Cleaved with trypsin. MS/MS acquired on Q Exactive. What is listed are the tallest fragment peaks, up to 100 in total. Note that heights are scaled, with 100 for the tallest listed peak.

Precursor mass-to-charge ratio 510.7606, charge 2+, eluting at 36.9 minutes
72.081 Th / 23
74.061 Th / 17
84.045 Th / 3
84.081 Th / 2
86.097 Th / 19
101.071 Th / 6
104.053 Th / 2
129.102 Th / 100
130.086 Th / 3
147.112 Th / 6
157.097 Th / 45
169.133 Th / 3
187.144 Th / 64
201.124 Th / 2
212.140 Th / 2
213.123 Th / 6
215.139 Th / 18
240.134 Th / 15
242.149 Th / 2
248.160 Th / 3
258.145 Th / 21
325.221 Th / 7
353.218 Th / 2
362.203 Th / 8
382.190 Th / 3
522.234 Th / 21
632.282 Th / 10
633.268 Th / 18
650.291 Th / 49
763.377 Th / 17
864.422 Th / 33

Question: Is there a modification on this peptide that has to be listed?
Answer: Yes, the peptide carries carbamidomethylation on C6.

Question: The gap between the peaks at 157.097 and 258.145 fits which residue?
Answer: Between the peaks lies a gap of 101.048, matching threonine (T), for which the residue mass is 101.048.

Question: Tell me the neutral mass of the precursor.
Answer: First m/z − 1.00728, then × 2: 1019.507 Da.

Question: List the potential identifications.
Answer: GVTIQC(+57.02)NTK, confident

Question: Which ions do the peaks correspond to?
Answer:
V immonium: 72.081
T immonium: 74.061
Q-17 immonium: 84.045
K-17 immonium: 84.081
L/I immonium: 86.097
Q immonium: 101.071
a2: 129.102
y1-17: 130.086
y1: 147.112
b2: 157.097
internal-TI-28: 187.144
internal-VT: 201.124
internal-TI: 215.139
b3-18: 240.134
internal-IQ: 242.149
y2: 248.160
b3: 258.145
b4-18: 353.218
y3: 362.203
y6(2+): 382.190
y4: 522.234
y5-18: 632.282
y5-17: 633.268
y5: 650.291
y6: 763.377
y7: 864.422

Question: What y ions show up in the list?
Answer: y1, y2, y3, y4, y5, y6 and y7.